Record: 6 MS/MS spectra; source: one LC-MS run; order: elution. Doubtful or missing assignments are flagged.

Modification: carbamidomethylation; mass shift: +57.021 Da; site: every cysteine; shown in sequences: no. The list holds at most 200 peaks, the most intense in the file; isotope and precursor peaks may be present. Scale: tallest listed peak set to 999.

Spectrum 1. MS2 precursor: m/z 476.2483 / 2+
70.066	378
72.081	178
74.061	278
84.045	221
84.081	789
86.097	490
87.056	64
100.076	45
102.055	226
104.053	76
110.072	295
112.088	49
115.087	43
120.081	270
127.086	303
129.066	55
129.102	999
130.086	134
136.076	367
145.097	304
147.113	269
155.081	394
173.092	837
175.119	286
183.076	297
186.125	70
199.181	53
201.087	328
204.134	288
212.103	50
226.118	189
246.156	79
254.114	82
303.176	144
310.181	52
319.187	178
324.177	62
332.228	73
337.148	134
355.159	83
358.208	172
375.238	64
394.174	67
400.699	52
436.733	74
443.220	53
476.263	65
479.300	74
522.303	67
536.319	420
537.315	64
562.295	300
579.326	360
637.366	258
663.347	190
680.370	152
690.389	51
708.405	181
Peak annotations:
- imm T, 74.061
- imm E-18, 84.045
- imm K-17, 84.081
- a_1, 102.055
- imm F, 120.081
- y_1-18, 129.102
- y_1-17, 130.086
- y_1, 147.113
- a_2, 173.092
- b_2-18, 183.076
- y_2-18, 186.125
- b_2, 201.087
- y_2, 204.134
- b_3-18, 254.114
- b_4-18, 355.159
- y_3-17, 358.208
- y_3, 375.238
- y_4, 522.303
- y_5-17, 562.295
- y_5, 579.326
- y_6-17, 663.347
- y_6, 680.370
Candidate sequences:
* EAATGFK(+43.01)GK (very likely)
Explained intensity: 53%; Precursor neutral mass: 950.482 Da

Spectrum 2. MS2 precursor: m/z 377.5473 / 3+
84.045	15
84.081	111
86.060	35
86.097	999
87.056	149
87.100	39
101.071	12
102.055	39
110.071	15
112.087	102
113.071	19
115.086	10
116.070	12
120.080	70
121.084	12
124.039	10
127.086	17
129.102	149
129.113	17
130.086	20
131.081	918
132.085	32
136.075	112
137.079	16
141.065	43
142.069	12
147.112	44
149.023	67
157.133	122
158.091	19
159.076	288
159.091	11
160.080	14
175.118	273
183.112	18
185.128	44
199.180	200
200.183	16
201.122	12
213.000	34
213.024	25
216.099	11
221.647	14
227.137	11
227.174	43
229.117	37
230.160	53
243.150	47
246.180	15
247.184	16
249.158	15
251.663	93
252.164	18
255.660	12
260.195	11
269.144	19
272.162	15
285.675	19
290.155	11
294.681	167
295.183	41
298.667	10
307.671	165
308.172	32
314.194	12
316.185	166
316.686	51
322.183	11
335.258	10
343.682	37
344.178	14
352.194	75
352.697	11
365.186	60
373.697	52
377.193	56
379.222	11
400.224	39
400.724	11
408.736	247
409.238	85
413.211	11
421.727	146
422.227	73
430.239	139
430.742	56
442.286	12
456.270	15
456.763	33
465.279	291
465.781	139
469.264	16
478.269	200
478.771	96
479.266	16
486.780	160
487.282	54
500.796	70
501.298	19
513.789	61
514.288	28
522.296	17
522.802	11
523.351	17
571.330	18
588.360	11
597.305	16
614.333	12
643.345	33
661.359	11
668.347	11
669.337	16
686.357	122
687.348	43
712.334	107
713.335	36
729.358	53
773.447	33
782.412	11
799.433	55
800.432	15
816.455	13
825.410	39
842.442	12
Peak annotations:
- imm E-18, 84.045
- imm L/I, 86.097
- imm L/I iso1, 87.100
- imm E, 102.055
- imm R-17, 112.087
- imm R, 129.113
- a_2, 131.081
- a_2 iso1, 132.085
- b_2-18, 141.065
- b_2-18 iso1, 142.069
- AL-28 internal, 157.133
- y_1-17, 158.091
- b_2, 159.076
- b_2 iso1, 160.080
- y_1, 175.118
- AL internal, 185.128
- LL-28 internal, 199.180
- LL-28 internal iso1, 200.183
- LD-28 internal, 201.122
- LL internal, 227.174
- LD internal, 229.117
- y_3-17^2, 243.150
- y_3^2, 251.663
- y_3^2 iso1, 252.164
- b_3, 272.162
- y_4-17^2, 307.671
- y_4-17^2 iso1, 308.172
- y_2-17, 314.194
- y_4^2, 316.185
- y_4^2 iso1, 316.686
- y_5-17^2, 365.186
- y_5^2, 373.697
- y_6-17^2, 421.727
- y_6-17^2 iso1, 422.227
- y_6^2, 430.239
- y_6^2 iso1, 430.742
- y_7-17^2, 478.269
- y_7-17^2 iso1, 478.771
- y_7^2, 486.780
- y_7^2 iso1, 487.282
- y_8-17^2, 513.789
- y_8-17^2 iso1, 514.288
- y_8^2, 522.296
- y_8^2 iso1, 522.802
- y_4-17, 614.333
- y_5-17, 729.358
- y_6-17, 842.442
Candidate sequences:
* SALLDEK(+43.01)RR (likely)
Precursor neutral mass: 1129.620 Da

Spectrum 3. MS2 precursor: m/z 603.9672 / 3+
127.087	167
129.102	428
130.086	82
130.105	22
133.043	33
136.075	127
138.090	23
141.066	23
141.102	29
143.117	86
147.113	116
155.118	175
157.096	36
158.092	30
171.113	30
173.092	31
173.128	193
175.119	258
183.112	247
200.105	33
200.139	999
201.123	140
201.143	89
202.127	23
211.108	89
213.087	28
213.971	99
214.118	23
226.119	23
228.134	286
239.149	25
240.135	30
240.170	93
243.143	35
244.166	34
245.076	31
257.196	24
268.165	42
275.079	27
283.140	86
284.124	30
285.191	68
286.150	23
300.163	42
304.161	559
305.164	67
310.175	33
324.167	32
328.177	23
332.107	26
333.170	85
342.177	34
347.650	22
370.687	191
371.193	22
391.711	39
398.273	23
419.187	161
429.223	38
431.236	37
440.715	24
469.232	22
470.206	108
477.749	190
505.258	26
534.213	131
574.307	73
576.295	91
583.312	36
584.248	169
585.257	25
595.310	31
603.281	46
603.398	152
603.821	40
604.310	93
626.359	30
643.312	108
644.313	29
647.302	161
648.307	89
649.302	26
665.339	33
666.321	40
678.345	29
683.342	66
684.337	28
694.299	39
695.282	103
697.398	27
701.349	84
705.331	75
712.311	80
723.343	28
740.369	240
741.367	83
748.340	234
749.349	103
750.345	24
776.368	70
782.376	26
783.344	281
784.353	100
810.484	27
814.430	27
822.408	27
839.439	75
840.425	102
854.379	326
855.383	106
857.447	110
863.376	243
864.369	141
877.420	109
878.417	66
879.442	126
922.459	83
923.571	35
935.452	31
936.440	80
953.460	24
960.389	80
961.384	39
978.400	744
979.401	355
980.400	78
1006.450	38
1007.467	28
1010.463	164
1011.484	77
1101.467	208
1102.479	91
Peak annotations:
- y_1-18, 129.102
- y_1-17, 130.086
- y_1-18 iso1, 130.105
- imm C(cam), 133.043
- imm Y, 136.075
- y_1, 147.113
- GVA internal, 228.134
- b_2-17, 283.140
- b_2, 300.163
- y_2, 310.175
- b_6-18^2, 342.177
- b_7-18^2, 391.711
- y_7-17^2, 419.187
- b_8^2, 429.223
- y_3, 470.206
- y_4, 584.248
- y_12^2, 649.302
- b_6-18, 683.342
- b_6-17, 684.337
- y_5-17, 695.282
- b_6, 701.349
- y_5, 712.311
- y_6, 783.344
- y_6 iso1, 784.353
- b_8-18, 839.439
- b_8-17, 840.425
- y_7, 854.379
- y_7 iso1, 855.383
- b_8, 857.447
- y_8-17, 936.440
- y_8, 953.460
- y_9, 1010.463
Candidate sequences:
* QK(+43.01)VNTSVGVAAQNCYK (toss-up)
* (+43.01)-QKVNTSVGVAAQNCYK (long shot)
Precursor neutral mass: 1808.880 Da

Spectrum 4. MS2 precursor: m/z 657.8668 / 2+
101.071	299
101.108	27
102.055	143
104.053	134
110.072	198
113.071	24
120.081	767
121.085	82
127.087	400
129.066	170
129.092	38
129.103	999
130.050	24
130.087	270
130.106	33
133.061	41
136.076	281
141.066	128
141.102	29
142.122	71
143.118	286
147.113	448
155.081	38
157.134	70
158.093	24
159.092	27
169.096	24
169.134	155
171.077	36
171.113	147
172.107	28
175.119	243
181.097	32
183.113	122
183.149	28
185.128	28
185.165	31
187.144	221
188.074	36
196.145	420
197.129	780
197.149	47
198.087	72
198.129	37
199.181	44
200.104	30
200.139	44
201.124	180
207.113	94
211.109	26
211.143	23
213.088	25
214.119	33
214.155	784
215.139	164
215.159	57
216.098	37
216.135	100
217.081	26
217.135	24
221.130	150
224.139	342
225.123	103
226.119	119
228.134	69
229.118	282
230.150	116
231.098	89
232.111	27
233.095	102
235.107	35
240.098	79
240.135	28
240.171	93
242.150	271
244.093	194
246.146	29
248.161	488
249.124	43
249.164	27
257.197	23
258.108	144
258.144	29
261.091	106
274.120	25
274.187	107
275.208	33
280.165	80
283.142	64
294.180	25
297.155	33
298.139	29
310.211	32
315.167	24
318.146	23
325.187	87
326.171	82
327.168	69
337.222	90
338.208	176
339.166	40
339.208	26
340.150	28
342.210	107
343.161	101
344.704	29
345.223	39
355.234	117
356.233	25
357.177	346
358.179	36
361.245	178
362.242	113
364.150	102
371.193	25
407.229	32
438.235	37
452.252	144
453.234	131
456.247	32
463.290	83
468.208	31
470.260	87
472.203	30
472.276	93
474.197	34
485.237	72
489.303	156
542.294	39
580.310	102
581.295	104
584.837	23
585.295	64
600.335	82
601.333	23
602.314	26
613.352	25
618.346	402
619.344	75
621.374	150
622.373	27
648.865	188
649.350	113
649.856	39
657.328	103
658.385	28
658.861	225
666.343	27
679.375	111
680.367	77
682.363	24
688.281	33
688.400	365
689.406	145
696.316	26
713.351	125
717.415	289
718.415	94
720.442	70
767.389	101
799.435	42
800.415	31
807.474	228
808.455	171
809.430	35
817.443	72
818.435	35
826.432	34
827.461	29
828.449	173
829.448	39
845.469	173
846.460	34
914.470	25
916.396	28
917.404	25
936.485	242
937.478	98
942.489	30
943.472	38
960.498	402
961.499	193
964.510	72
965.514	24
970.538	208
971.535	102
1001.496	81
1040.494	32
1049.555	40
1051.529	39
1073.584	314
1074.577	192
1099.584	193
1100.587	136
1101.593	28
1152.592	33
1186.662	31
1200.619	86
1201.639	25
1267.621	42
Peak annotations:
- imm E, 102.055
- imm Y, 136.076
- y_1-17, 158.093
- y_1, 175.119
- a_2, 187.144
- b_2-18, 197.129
- b_2, 215.139
- y_2, 274.187
- b_3-18, 326.171
- y_3, 345.223
- y_5, 621.374
- y_5 iso1, 622.373
- y_6, 720.442
- y_7, 807.474
- y_8, 970.538
- y_8 iso1, 971.535
- y_9, 1099.584
- y_9 iso1, 1100.587
- y_9 iso2, 1101.593
- y_10, 1200.619
Candidate sequences:
* ITEYSVYLAVR at M+1 (very likely)
Explained intensity: 15%; Precursor neutral mass: 1313.719 Da (M+1 peak)

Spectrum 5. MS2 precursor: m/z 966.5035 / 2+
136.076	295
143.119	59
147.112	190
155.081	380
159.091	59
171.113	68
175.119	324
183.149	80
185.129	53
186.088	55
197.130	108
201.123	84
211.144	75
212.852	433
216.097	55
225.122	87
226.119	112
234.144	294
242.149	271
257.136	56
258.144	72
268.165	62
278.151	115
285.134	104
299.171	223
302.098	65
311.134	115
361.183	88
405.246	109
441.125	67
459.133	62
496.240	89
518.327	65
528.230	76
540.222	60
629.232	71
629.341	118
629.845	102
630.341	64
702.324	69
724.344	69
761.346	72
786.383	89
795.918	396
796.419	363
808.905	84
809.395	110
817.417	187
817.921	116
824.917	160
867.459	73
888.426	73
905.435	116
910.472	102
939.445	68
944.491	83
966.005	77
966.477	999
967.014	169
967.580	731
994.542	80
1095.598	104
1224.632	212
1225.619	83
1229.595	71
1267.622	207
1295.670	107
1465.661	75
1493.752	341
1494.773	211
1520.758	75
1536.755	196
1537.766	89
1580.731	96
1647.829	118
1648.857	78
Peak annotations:
- y_1, 147.112
- b_2-17, 225.122
- y_2, 234.144
- b_2, 242.149
- b_3, 299.171
- y_3, 405.246
- PPTAE internal, 496.240
- y_4, 518.327
- PTAEE internal, 528.230
- y_14-17^2, 808.905
- y_14^2, 817.417
- y_14^2 iso1, 817.921
- b_9-18, 905.435
- y_7, 910.472
- y_10, 1267.622
- y_13, 1536.755
- y_13 iso1, 1537.766
Candidate sequences:
* LQGPPTAEEVNFMLK(+43.01)SK (very likely)
Explained intensity: 22%; Precursor neutral mass: 1930.992 Da

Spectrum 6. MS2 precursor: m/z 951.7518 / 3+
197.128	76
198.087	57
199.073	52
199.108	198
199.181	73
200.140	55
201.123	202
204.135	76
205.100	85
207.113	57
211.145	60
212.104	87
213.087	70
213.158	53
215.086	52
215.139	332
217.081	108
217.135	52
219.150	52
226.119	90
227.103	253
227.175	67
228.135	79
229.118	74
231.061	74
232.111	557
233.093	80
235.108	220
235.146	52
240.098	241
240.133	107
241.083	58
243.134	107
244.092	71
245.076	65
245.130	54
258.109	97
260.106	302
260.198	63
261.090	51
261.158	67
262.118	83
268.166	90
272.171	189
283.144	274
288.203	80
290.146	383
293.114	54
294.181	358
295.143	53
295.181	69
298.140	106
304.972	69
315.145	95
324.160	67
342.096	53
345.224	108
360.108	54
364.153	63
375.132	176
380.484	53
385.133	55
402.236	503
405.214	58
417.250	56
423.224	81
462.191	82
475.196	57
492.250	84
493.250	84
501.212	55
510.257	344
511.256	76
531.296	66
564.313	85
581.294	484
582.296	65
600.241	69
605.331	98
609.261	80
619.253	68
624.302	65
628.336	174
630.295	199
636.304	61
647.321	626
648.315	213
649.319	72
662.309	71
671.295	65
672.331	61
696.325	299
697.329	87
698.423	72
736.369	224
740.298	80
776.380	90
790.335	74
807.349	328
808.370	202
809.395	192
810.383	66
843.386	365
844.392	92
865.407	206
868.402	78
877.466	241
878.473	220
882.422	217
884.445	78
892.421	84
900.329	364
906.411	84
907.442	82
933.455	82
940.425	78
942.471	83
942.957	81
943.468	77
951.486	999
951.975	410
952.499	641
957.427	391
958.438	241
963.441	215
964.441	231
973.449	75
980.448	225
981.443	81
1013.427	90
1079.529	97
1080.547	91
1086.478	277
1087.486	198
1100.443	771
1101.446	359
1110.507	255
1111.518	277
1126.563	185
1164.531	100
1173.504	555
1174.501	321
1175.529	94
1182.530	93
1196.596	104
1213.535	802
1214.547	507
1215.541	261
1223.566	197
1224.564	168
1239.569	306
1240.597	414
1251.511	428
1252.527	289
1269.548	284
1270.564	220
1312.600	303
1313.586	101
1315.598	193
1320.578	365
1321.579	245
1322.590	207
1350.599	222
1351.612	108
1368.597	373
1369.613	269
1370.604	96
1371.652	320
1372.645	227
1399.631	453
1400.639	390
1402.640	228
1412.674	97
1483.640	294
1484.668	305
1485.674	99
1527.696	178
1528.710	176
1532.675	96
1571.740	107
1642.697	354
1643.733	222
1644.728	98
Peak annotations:
- y_2, 294.181
- FTD internal, 364.153
- y_3-18, 405.214
- y_3, 423.224
- b_4, 492.250
- y_4, 510.257
- y_4 iso1, 511.256
- y_5, 581.294
- y_5 iso1, 582.296
- b_5, 605.331
- y_6, 696.325
- y_6 iso1, 697.329
- b_6, 736.369
- y_7, 843.386
- y_7 iso1, 844.392
- b_7, 865.407
- y_8, 957.427
- y_8 iso1, 958.438
- b_8, 980.448
- b_8 iso1, 981.443
- y_9, 1086.478
- y_9 iso1, 1087.486
- y_10, 1173.504
- y_10 iso1, 1174.501
- b_11-18, 1251.511
- b_11, 1269.548
- y_11, 1320.578
- y_11 iso1, 1321.579
- y_11 iso2, 1322.590
- b_12-18, 1350.599
- b_12-18 iso1, 1351.612
- b_12, 1368.597
- y_12, 1483.640
Candidate sequences:
* KFTDLMEDDSSVYFSENFDASEFK at M+2 (near certain)
Explained intensity: 24%; Precursor neutral mass: 2852.234 Da (M+2 peak)

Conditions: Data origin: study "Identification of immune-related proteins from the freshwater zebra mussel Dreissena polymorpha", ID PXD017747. Taxonomy: Dreissena polymorpha. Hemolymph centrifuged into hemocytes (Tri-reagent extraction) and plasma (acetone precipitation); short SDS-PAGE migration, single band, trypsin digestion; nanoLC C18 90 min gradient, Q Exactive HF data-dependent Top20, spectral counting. enzyme=trypsin. Measured on Q Exactive HF.